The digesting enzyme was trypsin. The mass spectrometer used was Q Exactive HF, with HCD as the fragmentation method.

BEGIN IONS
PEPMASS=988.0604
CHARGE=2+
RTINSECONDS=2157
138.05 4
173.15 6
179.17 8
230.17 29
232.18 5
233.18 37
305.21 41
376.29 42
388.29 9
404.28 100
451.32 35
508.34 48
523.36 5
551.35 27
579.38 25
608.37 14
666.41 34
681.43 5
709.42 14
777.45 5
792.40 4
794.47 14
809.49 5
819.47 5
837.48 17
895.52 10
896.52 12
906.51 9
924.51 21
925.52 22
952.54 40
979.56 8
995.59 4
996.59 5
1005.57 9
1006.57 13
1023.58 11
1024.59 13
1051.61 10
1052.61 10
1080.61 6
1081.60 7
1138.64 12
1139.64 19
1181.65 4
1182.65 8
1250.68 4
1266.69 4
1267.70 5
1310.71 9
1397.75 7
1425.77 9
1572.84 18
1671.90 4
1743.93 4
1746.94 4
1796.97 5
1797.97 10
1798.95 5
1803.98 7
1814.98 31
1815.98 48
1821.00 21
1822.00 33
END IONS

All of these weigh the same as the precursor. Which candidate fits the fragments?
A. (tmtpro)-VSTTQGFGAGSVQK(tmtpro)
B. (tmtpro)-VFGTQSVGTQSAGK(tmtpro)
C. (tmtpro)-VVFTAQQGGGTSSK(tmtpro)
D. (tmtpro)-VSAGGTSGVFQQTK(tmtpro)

The peptide is (tmtpro)-VFGTQSVGTQSAGK(tmtpro) (B). Series b and y, matched ions: 3 for A, 18 for B, 2 for C and 3 for D.

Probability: 0.99
Peaks accounted for:
ion	m/z
whole tag	305.21
a1	376.29
b1	404.28
y1	451.32
y2	508.34
a2	523.36
b2	551.35
y3	579.38
b3	608.37
y4	666.41
a4	681.43
b4	709.42
y5	794.47
a5	809.49
b5-H2O	819.47
b5	837.48
y6	895.52
a6	896.52
b6-H2O	906.51
b6	924.51
b6 iso1	925.52
y7	952.54
a7	995.59
a7 iso1	996.59
b7-H2O	1005.57
b7	1023.58
b7 iso1	1024.59
y8	1051.61
a8	1052.61
b8	1080.61
b8 iso1	1081.60
y9	1138.64
b9	1181.65